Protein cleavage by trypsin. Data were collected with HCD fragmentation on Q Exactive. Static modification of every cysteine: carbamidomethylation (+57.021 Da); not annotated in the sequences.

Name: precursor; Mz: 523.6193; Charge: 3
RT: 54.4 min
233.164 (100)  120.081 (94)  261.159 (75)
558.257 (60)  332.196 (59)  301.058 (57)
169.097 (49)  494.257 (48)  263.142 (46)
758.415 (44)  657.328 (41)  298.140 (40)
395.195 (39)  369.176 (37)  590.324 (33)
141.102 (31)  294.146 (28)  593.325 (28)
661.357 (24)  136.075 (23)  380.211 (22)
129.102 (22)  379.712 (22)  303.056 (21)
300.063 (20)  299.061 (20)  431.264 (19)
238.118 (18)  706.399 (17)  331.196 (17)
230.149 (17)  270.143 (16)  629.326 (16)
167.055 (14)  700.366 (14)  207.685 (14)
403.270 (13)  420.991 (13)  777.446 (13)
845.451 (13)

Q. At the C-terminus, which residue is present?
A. Residue: lysine (K).

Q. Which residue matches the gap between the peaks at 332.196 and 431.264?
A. The peaks are 99.068 apart, matching valine (V) with residue mass 99.068.

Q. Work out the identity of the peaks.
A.
y2 +M[+15.9949]K: 294.146
y3 +T: 395.195
y4 +Y: 558.257
y5 +V: 657.328
b2 +FL: 261.159
b3 +A: 332.196
b4 +V: 431.264
y1-H2O: 129.102
y2-CH4SO: 230.149
y3-CH4SO: 331.196
y4-CH4SO: 494.257
y5-CH4SO: 593.325
y7-CH4SO: 777.446
a2: 233.164
a4: 403.270
PA-CO internal: 141.102
PA internal: 169.097
PAE internal: 298.140
PAEA internal: 369.176
immonium F: 120.081
immonium Y: 136.075

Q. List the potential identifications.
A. FLAVPAEALVYTM[+15.9949]K
How sure: 99%

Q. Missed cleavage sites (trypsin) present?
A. No.

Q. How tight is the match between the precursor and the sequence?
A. Taking 523.6179 as the calculated m/z, the error equals +2.6 ppm.